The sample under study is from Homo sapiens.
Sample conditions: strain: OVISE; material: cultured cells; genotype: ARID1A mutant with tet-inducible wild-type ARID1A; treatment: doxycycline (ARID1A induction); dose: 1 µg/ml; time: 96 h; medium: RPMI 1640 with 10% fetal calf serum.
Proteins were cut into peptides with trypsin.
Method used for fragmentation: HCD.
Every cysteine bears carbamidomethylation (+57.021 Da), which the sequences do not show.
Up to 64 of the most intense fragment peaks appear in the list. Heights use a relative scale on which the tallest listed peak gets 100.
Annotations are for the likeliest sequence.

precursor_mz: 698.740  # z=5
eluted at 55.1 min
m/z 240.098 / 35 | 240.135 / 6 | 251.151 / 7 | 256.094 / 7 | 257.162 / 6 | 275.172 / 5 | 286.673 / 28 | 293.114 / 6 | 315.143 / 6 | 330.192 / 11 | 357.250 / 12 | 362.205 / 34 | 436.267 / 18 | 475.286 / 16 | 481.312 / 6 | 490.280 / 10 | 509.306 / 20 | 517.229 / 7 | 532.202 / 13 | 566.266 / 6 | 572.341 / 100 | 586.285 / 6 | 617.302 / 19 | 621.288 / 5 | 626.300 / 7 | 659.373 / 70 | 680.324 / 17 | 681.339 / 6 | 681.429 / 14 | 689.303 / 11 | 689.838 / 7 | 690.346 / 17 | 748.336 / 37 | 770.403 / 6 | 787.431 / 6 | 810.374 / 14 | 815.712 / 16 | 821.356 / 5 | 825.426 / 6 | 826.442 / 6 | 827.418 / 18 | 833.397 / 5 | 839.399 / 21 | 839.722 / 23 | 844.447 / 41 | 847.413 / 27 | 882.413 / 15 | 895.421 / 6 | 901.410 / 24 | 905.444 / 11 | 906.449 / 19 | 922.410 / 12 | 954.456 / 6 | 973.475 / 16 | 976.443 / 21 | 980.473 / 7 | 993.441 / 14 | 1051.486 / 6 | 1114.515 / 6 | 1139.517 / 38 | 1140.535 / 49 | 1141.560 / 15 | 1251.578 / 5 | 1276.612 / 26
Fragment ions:
- y2, 275.172
- y3, 362.205
- y4, 475.286
- y5, 572.341
- y5++, 286.673
- y6, 659.373
- y6++, 330.192
- y7, 787.431
- y8, 844.447
- y13++, 680.324
- b8, 901.410
- b11, 1114.515
- b12, 1251.578
- b12++, 626.300
- b18++, 973.475
- b23+++, 815.712
- b24+++, 839.399
- b25+++, 882.413
- y2-H2O, 257.162
- y7-NH3, 770.403
- y8-H2O, 826.442
- y8-NH3, 827.418
- y11-H2O, 1141.560
- int(HL), 251.151
Potential peptides:
1. AQQNTDKDAAAHLQTSHKPSAEDAEGQSPLSQK isolated at M+1 [very likely, 90%]
Modified residues: none; Molecular formula: C143H230N46O56; Share of listed intensity explained: 47%; Protein: Nuclear receptor-binding factor 2 (NRBF2, Q96F24); Taxon: Homo sapiens; Neutral mass: 3488.664 Da (M+1 peak)